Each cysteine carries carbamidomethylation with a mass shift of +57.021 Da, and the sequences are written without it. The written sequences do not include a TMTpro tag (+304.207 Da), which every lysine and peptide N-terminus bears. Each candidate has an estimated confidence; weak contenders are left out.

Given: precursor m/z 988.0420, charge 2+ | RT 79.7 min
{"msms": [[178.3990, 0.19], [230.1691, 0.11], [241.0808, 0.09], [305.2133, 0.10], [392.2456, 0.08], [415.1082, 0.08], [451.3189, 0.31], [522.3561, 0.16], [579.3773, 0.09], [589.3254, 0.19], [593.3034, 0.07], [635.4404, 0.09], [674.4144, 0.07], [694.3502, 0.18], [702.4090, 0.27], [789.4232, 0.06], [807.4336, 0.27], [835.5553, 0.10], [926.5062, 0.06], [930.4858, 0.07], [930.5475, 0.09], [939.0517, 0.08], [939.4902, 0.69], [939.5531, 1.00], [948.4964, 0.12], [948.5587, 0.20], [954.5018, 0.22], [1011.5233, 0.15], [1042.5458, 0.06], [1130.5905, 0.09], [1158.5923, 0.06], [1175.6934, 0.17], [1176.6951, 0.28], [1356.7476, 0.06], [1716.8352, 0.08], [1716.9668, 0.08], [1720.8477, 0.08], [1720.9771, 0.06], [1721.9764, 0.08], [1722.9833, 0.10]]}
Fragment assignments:
451.32 y1
522.36 y2
635.44 y3
835.56 y5
1175.69 y9
392.25 b1
589.33 b3-H3PO4
702.41 b4-H3PO4
1042.55 b8-H3PO4
939.05 precursor-H3PO4^2
305.21 cleaved tag
Sequences that fit:
1) SQS[+79.9663]LPGADSLLAK (prob. 0.98)
Modifications: phosphorylation on S3; Bonds covered: 6 of 12; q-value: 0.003; Protein match: Transformation/transcription domain-associated protein (TRRAP, Q9Y4A5); Measured neutral mass: 1974.069 Da; Residues whose order the peaks leave open: Q2-L4, P5-D8, S9-L10

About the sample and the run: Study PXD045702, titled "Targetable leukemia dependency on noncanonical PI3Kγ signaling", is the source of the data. The sample under study is from Homo sapiens. The sample: extract: phosphopeptide enrichment (Fe-NTA). Proteins were digested with trypsin. Instrument = Orbitrap Fusion Lumos; fragmentation = HCD.